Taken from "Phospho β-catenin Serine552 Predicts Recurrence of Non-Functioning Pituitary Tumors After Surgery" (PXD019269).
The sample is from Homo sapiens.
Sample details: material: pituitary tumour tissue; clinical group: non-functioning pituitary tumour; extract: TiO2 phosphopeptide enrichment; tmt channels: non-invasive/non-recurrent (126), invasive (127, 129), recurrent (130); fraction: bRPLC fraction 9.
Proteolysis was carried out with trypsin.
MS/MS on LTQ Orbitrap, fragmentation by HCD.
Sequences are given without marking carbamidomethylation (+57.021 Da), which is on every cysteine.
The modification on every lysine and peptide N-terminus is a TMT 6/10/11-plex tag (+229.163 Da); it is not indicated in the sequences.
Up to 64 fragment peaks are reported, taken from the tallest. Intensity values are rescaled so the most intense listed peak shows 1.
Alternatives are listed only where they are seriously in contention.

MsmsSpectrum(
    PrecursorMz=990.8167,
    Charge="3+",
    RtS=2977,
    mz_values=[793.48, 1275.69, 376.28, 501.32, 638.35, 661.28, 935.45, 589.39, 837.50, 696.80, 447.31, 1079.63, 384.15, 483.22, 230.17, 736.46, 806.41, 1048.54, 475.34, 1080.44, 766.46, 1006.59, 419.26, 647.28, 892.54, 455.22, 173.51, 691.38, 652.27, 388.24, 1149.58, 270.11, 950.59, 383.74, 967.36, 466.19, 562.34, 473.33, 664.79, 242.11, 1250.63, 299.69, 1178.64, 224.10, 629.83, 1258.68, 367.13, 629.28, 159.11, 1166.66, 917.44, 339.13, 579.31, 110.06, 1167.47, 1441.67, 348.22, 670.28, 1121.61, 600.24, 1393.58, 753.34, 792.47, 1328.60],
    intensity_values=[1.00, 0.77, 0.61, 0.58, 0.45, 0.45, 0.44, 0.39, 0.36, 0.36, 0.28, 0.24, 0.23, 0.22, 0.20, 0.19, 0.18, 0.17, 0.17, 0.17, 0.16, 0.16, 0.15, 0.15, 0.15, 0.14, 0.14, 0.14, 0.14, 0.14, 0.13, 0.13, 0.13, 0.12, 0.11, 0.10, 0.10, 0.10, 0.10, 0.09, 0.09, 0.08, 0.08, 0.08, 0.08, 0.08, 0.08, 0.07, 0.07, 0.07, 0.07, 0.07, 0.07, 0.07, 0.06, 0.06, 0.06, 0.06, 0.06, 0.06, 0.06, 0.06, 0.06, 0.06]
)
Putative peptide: GTLPPAALESS[Phospho]DSANTTIEDEDAK
Assignment confidence: 45%
Next best: GTLPPAALESSDS[Phospho]ANTTIEDEDAK (prob. 45%); GTLPPAALES[Phospho]SDSANTTIEDEDAK (prob. 5%)
The peaks do not settle the modification site.
Taxon: Homo sapiens
Fragment ions for the first candidate: 376.28: y1; 501.32: b3; 935.45: y6; 837.50: b7; 447.31: y2; 1079.63: b9; 230.17: tag ion; 806.41: y5; 1048.54: y7; 766.46: b6; 691.38: y4; 388.24: b2; 1149.58: y8; 950.59: b8; 562.34: y3; 473.33: a3; 1250.63: y9; 1166.66: b10; 917.44: y6-H2O; 579.31: int(PPAALE)